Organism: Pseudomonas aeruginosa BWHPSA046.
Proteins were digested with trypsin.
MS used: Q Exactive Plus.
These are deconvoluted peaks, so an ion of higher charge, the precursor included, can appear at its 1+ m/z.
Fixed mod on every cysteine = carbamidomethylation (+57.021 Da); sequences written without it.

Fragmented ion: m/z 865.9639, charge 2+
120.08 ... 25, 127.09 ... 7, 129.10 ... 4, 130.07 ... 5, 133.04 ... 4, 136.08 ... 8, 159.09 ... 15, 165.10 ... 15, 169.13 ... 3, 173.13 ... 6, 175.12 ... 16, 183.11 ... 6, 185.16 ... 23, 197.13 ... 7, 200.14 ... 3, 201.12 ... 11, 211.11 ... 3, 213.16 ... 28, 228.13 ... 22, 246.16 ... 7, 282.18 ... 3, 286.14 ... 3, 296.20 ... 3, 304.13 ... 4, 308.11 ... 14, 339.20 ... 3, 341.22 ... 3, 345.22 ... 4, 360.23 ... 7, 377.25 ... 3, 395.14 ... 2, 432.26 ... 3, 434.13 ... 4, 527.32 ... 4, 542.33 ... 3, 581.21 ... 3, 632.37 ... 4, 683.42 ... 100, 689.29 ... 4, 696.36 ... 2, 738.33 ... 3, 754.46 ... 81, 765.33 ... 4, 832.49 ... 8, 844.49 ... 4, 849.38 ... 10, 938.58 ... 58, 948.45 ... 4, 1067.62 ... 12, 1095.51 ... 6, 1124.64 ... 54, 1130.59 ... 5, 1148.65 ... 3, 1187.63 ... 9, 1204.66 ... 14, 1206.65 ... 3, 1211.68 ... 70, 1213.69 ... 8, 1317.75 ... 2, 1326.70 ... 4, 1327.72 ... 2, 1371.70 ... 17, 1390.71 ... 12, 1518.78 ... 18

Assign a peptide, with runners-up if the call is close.
1. LVFCSGEALAPLQVAR, probability 99%

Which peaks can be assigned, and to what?
imm F: 120.08
imm C(cam): 133.04
y1: 175.12
a2: 185.16
internal-QV-CO: 200.14
b2: 213.16
internal-QV: 228.13
y2: 246.16
internal-LAP: 282.18
internal-FC: 308.11
internal-PLQ: 339.20
internal-LQV: 341.22
y3: 345.22
b3: 360.23
internal-FCS: 395.14
internal-CSGE: 434.13
y6: 683.42
y7: 754.46
y9: 938.58
y10: 1067.62
y11: 1124.64
y12: 1211.68
y13: 1371.70
y14: 1518.78